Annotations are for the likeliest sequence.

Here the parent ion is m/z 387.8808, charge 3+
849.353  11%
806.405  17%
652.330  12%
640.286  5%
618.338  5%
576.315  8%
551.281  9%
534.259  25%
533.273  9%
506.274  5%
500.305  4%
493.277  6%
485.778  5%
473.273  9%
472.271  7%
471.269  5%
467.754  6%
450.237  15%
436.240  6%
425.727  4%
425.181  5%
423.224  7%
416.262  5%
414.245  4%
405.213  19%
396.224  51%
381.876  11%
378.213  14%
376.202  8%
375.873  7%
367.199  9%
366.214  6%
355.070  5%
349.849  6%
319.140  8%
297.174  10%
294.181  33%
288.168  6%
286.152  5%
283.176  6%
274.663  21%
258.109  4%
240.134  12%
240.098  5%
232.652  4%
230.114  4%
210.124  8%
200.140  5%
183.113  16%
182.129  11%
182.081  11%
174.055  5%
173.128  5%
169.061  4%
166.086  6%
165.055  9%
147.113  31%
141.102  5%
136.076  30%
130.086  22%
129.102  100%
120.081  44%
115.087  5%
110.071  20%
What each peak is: 147.113 -> y1 +K | 294.181 -> y2 +F | 423.224 -> y3 +E | 551.281 -> y4 +Q | 652.330 -> y5 +T | 806.405 -> y7 +GP | 467.754 -> y8^2 +K | 129.102 -> y1-H2O | 130.086 -> y1-NH3 | 405.213 -> y3-H2O | 533.273 -> y4-H2O | 534.259 -> y4-NH3 | 210.124 -> b2-H2O | 396.224 -> b4-NH3 | 493.277 -> b5-NH3 | 297.174 -> b6-H2O^2 | 425.727 -> b8-H2O^2 | 200.140 -> a2 | 381.876 -> p-H2O^3 | 230.114 -> int TQ | 240.098 -> int QE-H2O | 258.109 -> int QE | 283.176 -> int KGP | 120.081 -> F immonium
Hits:
#1 QVKGPTQEFK (prob. 0.99)
Elemental formula: C52H84N14O16
Intensity explained: 57%
Precursor neutral mass: 1160.621 Da

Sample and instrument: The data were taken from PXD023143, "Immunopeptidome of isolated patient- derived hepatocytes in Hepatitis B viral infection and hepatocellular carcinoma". Organism(s): Homo sapiens. Note that the peptides were measured with no protease digestion. The spectra come from Orbitrap Fusion Lumos, and fragmentation was by HCD.